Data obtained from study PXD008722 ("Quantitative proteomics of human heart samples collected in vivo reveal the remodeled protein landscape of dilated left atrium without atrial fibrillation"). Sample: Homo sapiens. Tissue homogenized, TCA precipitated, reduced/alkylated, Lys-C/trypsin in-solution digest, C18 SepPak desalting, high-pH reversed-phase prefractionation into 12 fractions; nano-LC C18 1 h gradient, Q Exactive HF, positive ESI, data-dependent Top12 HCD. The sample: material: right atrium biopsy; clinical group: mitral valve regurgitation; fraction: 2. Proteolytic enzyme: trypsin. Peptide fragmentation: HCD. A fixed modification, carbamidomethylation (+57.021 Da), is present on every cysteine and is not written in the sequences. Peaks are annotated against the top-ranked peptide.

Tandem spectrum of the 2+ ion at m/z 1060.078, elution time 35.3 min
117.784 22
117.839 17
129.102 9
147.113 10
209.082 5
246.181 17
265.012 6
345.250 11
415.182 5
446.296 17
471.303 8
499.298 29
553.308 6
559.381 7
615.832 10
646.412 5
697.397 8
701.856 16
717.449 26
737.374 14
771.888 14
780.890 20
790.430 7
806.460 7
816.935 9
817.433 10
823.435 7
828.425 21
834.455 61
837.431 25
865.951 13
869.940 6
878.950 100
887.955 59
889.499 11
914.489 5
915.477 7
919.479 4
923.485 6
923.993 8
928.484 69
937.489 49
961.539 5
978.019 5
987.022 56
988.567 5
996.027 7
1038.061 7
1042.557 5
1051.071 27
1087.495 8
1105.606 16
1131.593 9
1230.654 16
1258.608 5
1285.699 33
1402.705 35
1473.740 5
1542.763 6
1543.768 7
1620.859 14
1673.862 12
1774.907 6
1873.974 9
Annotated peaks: 147.113 y1; 246.181 y2; 345.250 y3; 446.296 y4; 559.381 y5; 646.412 y6; 717.449 y7; 889.499 y9; 988.567 y10; 1285.699 y13; 1620.859 y16; 499.298 b5; 697.397 b7; 834.455 b8; 1131.593 b11; 1230.654 b12; 615.832 b12++; 1402.705 b14; 701.856 b14++; 1473.740 b15; 737.374 b15++; 780.890 b16++; 1673.862 b17; 837.431 b17++; 1774.907 b18; 887.955 b18++; 1873.974 b19; 937.489 b19++; 987.022 b20++; 129.102 y1-H2O; 817.433 b8-NH3; 914.489 b9-NH3; 1542.763 b16-H2O; 771.888 b16-H2O++; 828.425 b17-H2O++; 878.950 b18-H2O++; 928.484 b19-H2O++; 978.019 b20-H2O++; 471.303 a5; 806.460 a8; 1051.071 prec-H2O++; 1543.768 b16-H2O 13C
First choice: GRVSVPTHPEAVGDASLTVVK (almost certain, 99%)
Chemical formula: C92H155N27O30; Calculated monoisotopic mass: 2118.1433 Da; Share of listed intensity explained: 83%; Backbone bonds with an ion: 12 of 20; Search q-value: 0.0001; Source protein: Versican core protein (VCAN, P13611); Organism: Homo sapiens; Observed mass: 2118.141 Da